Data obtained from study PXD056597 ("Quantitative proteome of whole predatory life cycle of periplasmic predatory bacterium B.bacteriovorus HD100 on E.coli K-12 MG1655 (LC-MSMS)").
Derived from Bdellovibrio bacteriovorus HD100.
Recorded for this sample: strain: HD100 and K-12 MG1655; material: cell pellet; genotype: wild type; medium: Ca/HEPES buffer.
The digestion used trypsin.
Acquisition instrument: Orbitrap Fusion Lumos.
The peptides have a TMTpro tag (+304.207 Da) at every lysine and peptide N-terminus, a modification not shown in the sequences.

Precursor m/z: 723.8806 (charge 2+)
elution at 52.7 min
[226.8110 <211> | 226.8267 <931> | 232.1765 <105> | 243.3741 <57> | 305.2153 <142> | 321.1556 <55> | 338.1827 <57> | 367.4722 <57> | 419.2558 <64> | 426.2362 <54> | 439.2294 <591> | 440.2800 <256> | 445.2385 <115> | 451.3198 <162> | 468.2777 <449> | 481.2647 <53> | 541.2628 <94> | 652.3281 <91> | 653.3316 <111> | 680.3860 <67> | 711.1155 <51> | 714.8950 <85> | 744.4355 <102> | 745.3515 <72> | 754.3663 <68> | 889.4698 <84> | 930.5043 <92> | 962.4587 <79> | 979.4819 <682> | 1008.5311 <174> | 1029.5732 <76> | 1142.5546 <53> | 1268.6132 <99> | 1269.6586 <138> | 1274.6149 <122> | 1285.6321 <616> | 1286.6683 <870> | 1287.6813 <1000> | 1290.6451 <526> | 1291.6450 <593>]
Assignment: YPQSLDTYR (fairly confident)
PTMs: only the fixed ones; Theoretical neutral mass: 1445.7475 Da; Error: -0.6 ppm; Intensity explained: 29%; Backbone bonds with an ion: 4 of 8; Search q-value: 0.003; Taxon: Bdellovibrio bacteriovorus; Measured neutral mass: 1445.747 Da; Order not fixed by the main ion series: P2-Q3, S4-D6, Y8-R9
Peak assignments: 305.2153 -> cleaved tag, 321.1556 -> y2-NH3, 338.1827 -> y2, 426.2362 -> int PQSL, 439.2294 -> y3, 440.2800 -> a1, 468.2777 -> b1, 541.2628 -> int PQSLD, 754.3663 -> y6, 962.4587 -> y8-NH3, 979.4819 -> y8, 1008.5311 -> b6
Probable co-eluting peptide: NVGENALAISR (2+), giving 744.4355 -> y7, 889.4698 -> b6, 930.5043 -> y9, 1029.5732 -> y10